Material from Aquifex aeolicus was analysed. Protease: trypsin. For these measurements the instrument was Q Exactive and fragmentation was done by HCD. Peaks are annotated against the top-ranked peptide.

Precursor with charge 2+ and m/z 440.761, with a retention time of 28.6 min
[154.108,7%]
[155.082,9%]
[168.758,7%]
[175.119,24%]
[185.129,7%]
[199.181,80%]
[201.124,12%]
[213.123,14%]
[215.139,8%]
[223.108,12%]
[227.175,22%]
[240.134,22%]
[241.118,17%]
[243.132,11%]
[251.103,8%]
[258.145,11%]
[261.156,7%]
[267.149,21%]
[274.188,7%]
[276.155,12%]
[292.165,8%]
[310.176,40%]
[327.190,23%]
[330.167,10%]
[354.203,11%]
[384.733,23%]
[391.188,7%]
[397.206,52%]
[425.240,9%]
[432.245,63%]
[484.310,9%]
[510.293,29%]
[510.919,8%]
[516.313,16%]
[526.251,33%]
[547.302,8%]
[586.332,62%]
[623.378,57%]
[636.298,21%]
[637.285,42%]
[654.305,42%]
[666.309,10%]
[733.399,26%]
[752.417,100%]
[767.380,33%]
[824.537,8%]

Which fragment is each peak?
752.417 (y6), 432.245 (parent-NH3 2+), 623.378 (y5), 397.206 (y3), 310.176 (y2), 510.293 (y4), 240.134 (b2-H2O), 241.118 (b2-NH3), 354.203 (b3-NH3), 258.145 (b2), 484.310 (b4), 292.165 (y2-H2O)

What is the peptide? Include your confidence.
1. KELISYK: confident, 99%

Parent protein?
Type II/III secretion system secretin-like domain-containing protein (aq_585, O66850), residues 405 to 411.

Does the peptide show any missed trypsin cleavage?
1, on the C-terminal side of K1.

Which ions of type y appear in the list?
y2, y3, y4, y5 and y6.